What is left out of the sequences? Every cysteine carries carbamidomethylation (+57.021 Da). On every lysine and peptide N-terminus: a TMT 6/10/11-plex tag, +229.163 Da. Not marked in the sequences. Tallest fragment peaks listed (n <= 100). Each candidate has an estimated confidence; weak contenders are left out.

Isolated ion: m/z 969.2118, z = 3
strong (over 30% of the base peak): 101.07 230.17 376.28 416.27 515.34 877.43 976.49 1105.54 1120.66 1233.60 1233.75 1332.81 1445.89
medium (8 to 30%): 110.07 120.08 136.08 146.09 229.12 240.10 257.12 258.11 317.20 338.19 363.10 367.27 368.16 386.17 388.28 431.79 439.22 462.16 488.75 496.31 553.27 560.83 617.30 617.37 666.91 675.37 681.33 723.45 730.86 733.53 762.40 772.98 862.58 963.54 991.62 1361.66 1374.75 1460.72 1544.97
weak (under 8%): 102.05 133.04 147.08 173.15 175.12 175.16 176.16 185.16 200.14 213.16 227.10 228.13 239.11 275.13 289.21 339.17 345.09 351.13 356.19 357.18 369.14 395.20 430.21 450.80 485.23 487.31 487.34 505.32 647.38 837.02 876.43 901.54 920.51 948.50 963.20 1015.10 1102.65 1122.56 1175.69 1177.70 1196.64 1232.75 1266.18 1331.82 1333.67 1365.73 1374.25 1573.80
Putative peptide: SVVCSDVEQQVIVIEEEKK
Estimated probability: 0.99
Mods: only the fixed ones
Chemical formula: C118[13C]12H220N27[15N]3O41S
Bonds covered: 18 of 18
Protein match: Probable ATP-dependent RNA helicase DDX46 (Ddx46, Q62780)
Position in protein: 587-605
Fragment matches:
- 376.28: y1 +K
- 733.53: y2 +K
- 367.27: y2^2+
- 862.58: y3 +E
- 431.79: y3^2+
- 991.62: y4 +E
- 496.31: y4^2+
- 1120.66: y5 +E
- 560.83: y5^2+
- 1233.75: y6 +I
- 617.37: y6^2+
- 1332.81: y7 +V
- 666.91: y7^2+
- 1445.89: y8 +I
- 723.45: y8^2+
- 1544.97: y9 +V
- 772.98: y9^2+
- 837.02: y10^2+ +Q
- 1015.10: y13^2+ +VEQ
- 317.20: b1 +S
- 416.27: b2 +V
- 515.34: b3 +V
- 675.37: b4 +C
- 762.40: b5 +S
- 877.43: b6 +D
- 976.49: b7 +V
- 1105.54: b8 +E
- 1233.60: b9 +Q
- 1361.66: b10 +Q
- 1460.72: b11 +V
- 1573.80: b12 +I
- 487.31: y4-H2O^2+
- 1102.65: y5-H2O
- 289.21: a1
- 388.28: a2
- 487.34: a3
- 647.38: a4
- 948.50: a7
- 1333.67: a10
- 963.20: p-H2O^3+
- 963.54: p-NH3^3+
- 185.16: internal-VI-CO
- 200.14: internal-QV-CO
- 213.16: internal-VI
- 228.13: internal-QV
- 229.12: internal-VE
- 240.10: internal-EQ-H2O
- 257.12: internal-QQ
- 258.11: internal-EQ
- 339.17: internal-VEQ-H2O
- 345.09: internal-CSD-H2O
- 356.19: internal-QQV
- 357.18: internal-VEQ
- 363.10: internal-CSD
- 368.16: internal-EQQ-H2O
- 386.17: internal-EQQ
- 462.16: internal-VCSD
- 485.23: internal-VEQQ
- 101.07: imm Q
- 102.05: imm E
- 133.04: imm C(cam)
- 230.17: whole tag

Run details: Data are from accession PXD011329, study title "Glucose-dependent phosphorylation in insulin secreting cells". The specimen is from Rattus norvegicus. Recorded for this sample: strain: INS-1E; material: cell lysate; medium: Krebs-Ringer bicarbonate HEPES buffer; extract: TiO2 phosphopeptide-enriched; multiplexed conditions: high glucose 16.7 mM and low glucose 2.5 mM at 5, 30 and 60 min. Digested with trypsin. Run on LTQ Orbitrap Elite.